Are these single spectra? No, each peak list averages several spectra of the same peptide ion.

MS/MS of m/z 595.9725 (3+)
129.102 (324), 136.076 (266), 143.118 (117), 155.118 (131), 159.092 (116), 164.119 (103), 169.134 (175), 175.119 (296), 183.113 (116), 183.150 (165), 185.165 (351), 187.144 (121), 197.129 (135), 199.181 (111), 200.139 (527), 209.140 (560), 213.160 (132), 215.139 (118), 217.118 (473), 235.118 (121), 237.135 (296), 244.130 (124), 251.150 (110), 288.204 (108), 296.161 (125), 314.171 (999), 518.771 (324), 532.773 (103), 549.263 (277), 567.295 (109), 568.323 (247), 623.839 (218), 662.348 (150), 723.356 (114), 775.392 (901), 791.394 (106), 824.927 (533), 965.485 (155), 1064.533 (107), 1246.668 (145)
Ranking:
  HVLARDEEIQYAWR | 90%
Modified residues: none
Chemical formula: C80H120N24O23
Calculated mass: 1784.8958 Da
Intensity explained: 33%
Bonds covered: 5 of 13
Stretches of unproven order: L3-E7, E8-I9, Q10-W13
Fragment matches: imm(Y) at 136.076, imm(W) at 159.092, y1 at 175.119, a2 at 209.140, b2 at 237.135, y5 at 723.356, y12^2 at 775.392, y13^2 at 824.927, y7 at 965.485

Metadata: The sample was prepared from Escherichia coli. The data were collected using HCD fragmentation.